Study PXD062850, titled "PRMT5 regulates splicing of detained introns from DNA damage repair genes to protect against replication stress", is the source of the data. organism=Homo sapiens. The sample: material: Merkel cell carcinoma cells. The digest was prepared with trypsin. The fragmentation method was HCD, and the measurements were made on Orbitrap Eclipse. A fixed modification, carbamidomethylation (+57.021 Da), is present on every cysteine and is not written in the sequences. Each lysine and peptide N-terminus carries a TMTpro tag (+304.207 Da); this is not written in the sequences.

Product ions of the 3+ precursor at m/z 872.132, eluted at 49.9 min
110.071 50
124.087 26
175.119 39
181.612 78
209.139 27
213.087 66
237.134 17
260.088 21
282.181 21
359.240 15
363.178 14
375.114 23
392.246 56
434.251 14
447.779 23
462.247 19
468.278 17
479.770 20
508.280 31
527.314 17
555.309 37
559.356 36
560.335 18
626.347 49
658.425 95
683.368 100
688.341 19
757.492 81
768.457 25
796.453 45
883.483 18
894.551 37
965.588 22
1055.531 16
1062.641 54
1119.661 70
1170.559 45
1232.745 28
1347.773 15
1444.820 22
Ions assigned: imm H = 110.071, y(1) = 175.119, internal HV-CO = 209.139, internal DP = 213.087, internal HV = 237.134, internal SGD = 260.088, y(3) = 359.240, internal GPAH = 363.178, internal SGDD = 375.114, b(1) = 392.246, y(8)++ = 447.779, a(2) = 527.314, b(2) = 555.309, y(5) = 559.356, y(11)++ = 560.335, b(3) = 626.347, y(6) = 658.425, b(4) = 683.368, y(7) = 757.492, a(5) = 768.457, b(5) = 796.453, b(6) = 883.483, y(8) = 894.551, y(9) = 965.588, b(8) = 1055.531, y(10) = 1062.641, y(11) = 1119.661, b(9) = 1170.559, y(12) = 1232.745, y(13) = 1347.773, y(14) = 1444.820
Best match: SYAGLSGDDPDLGPAHVVTVIAR 99%
Modified residues: only the fixed ones
Elemental formula: C109[13C]7H185N29[15N]2O37
Theoretical neutral mass: 2613.3723 Da
Backbone bonds with an ion: 19 of 22
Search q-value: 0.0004
From protein: Transmembrane protein 43 (TMEM43, Q9BTV4)
Location: 244-266
Organism: Homo sapiens
Neutral mass: 2613.374 Da
Termini: one end was not made by the enzyme
Order taken from the database: G7-D8, T19-V20, I21-A22